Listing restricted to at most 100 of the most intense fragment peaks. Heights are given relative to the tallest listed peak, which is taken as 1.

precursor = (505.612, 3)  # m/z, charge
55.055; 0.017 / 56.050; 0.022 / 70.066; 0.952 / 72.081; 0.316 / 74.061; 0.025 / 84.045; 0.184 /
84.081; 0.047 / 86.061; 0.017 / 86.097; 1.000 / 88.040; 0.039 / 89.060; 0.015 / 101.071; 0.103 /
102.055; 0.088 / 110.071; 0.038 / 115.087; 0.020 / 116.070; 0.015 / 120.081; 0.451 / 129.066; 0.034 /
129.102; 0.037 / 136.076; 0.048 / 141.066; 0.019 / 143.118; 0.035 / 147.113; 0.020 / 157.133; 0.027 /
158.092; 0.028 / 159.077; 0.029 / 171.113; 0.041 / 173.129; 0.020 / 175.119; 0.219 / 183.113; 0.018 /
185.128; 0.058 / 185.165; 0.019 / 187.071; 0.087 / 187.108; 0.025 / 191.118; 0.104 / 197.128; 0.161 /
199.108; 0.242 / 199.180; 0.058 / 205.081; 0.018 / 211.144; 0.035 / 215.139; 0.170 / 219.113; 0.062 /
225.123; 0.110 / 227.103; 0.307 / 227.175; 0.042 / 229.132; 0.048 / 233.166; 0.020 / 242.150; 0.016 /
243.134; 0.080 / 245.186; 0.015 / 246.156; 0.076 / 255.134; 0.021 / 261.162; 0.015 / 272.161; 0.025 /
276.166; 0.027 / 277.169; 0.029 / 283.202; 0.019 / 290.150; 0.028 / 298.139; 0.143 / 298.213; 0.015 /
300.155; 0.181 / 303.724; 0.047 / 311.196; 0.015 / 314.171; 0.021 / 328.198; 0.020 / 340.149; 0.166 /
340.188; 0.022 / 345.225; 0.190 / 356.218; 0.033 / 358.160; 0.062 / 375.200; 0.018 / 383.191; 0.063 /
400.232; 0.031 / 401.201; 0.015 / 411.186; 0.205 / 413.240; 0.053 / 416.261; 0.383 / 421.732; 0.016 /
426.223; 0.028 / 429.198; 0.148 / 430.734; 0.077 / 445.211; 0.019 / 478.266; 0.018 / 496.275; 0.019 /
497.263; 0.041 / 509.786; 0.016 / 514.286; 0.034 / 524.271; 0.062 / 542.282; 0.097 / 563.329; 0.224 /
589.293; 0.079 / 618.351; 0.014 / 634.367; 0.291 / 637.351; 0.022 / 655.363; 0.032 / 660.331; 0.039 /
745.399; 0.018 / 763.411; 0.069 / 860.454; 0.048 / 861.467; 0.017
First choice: ELDALLPEAFAVAR (confident, 99%)
Monoisotopic mass: 1513.8140 Da
Intensity explained: 84%
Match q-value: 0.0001
Taxon: Fructobacillus tropaeoli
Annotated peaks:
175.119,y1
246.156,y2
345.225,y3
416.261,y4
563.329,y5
634.367,y6
763.411,y7
860.454,y8
430.734,y8++
243.134,b2
358.160,b3
429.198,b4
542.282,b5
655.363,b6
158.092,y1-NH3
229.132,y2-NH3
328.198,y3-NH3
745.399,y7-H2O
421.732,y8-H2O++
478.266,y9-H2O++
225.123,b2-H2O
340.149,b3-H2O
411.186,b4-H2O
524.271,b5-H2O
637.351,b6-H2O
102.055,a1
215.139,a2
401.201,a4
514.286,a5
143.118,internal AV-CO
157.133,internal AL-CO
159.077,internal DA-CO
171.113,internal AV
185.128,internal AL
187.071,internal DA
191.118,internal AF-CO
199.108,internal PE-CO
199.180,internal LL-CO
211.144,internal LP
219.113,internal AF
227.103,internal PE
227.175,internal LL
242.150,internal AVA
290.150,internal AFA
298.139,internal PEA
298.213,internal ALL
300.155,internal LDA
340.188,internal LPE
413.240,internal LDAL
445.211,internal PEAF
70.066,imm. P
72.081,imm. V
84.045,imm. E-H2O
86.097,imm. L/I
88.040,imm. D
120.081,imm. F

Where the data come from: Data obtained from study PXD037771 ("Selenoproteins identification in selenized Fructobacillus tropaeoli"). Taxon: Fructobacillus tropaeoli. Cleavage enzyme: trypsin. Spectra from Q Exactive HF, fragmentation method HCD.